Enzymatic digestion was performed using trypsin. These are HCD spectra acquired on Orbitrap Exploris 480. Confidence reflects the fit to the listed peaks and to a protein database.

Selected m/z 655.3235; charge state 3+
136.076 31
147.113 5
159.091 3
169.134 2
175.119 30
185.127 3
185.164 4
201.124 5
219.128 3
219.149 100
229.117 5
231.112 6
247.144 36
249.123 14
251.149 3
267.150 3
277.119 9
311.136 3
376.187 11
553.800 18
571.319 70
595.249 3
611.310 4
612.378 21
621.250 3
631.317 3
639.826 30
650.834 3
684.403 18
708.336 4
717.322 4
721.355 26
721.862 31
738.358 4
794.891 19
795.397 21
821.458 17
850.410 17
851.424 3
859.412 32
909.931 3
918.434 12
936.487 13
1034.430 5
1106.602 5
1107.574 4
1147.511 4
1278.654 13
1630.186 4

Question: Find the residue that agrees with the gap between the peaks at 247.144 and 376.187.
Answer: Observed 129.043, residue mass 129.043, matched to glutamate (E).

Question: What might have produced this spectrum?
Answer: {"FVEFYGDGLDHLPLADR": 0.99}

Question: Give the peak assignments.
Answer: immonium Y = 136.076 | y1 = 175.119 | internal LA = 185.127 | internal VE-CO = 201.124 | a2 = 219.149 | internal VE = 229.117 | b2 = 247.144 | internal EF-CO = 249.123 | internal HL = 251.149 | internal EF = 277.119 | internal FY = 311.136 | b3 = 376.187 | y10++ = 553.800 | y5 = 571.319 | y11++ = 611.310 | y12-NH3++ = 631.317 | y12++ = 639.826 | y6 = 684.403 | y13++ = 721.355 | y13++ M+1 = 721.862 | y14++ = 794.891 | y14++ M+1 = 795.397 | y7 = 821.458 | y15-H2O++ = 850.410 | y15++ = 859.412 | y8 = 936.487 | y10 = 1106.602 | y12 = 1278.654